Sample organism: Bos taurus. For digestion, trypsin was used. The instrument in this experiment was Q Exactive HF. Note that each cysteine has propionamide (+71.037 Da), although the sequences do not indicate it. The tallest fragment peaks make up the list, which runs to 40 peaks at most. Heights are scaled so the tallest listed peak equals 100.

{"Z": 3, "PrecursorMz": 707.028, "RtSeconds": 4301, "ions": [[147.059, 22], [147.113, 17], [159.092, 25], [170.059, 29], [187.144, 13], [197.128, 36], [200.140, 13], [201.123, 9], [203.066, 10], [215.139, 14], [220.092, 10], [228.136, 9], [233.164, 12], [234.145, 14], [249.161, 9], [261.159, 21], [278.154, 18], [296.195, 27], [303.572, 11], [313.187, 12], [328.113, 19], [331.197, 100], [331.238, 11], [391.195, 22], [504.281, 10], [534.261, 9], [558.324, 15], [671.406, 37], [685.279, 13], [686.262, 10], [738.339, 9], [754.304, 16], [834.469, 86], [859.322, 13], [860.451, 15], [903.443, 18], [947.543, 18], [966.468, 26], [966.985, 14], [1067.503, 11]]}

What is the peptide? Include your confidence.
LTVPDDTAANCIYLNIPSK (99%)

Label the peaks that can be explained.
m/z 147.11: y1
m/z 187.14: a2
m/z 197.13: b2-H2O
m/z 200.14: int. LN-CO
m/z 201.12: int. TV
m/z 215.14: b2
m/z 228.14: int. LN
m/z 234.15: y2
m/z 296.20: b3-H2O
m/z 313.19: y3-H2O
m/z 328.11: int. PDD
m/z 331.20: y3
m/z 391.20: int. YLN
m/z 504.28: int. IYLN
m/z 558.32: y5
m/z 671.41: y6
m/z 834.47: y7
m/z 903.44: y16(2+)

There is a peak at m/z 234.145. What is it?
m/z 234.145 = y2; the last 2 residues (SK), charge 1+.